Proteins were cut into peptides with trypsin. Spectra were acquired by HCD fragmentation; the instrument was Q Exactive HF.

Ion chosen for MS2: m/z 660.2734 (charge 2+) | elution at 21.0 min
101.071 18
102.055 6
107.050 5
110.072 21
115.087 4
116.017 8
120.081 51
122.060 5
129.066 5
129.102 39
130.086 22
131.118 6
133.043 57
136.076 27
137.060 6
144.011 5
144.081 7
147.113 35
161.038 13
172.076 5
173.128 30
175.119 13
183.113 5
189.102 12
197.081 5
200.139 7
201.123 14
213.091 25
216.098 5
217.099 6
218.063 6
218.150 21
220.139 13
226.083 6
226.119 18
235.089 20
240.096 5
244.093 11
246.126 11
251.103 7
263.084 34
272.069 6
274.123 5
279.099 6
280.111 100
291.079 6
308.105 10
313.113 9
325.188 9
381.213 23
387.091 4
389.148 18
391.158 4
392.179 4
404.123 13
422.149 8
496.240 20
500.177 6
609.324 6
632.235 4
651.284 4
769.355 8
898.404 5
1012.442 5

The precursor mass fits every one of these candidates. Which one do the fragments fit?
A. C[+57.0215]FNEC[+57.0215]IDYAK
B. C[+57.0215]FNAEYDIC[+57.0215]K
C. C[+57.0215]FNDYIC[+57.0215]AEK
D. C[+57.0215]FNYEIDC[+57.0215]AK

It's A: C[+57.0215]FNEC[+57.0215]IDYAK.

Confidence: 0.99
Assignments:
m/z 102.055: imm E
m/z 120.081: imm F
m/z 129.102: y1-H2O+
m/z 130.086: y1-NH3+
m/z 133.043: a1+
m/z 136.076: imm Y
m/z 147.113: y1+
m/z 200.139: y2-H2O+
m/z 201.123: y2-NH3+
m/z 216.098: internal-NE-CO
m/z 218.150: y2+
m/z 226.083: internal-NE-H2O
m/z 244.093: internal-NE
m/z 246.126: internal-C[+57.0215]I-CO
m/z 251.103: internal-DY-CO
m/z 274.123: internal-C[+57.0215]I
m/z 279.099: internal-DY
m/z 280.111: a2+
m/z 308.105: b2+
m/z 381.213: y3+
m/z 389.148: internal-C[+57.0215]ID
m/z 392.179: internal-IDY
m/z 404.123: internal-NEC[+57.0215]
m/z 422.149: b3+
m/z 496.240: y4+
m/z 609.324: y5+
m/z 769.355: y6+
m/z 898.404: y7+
m/z 1012.442: y8+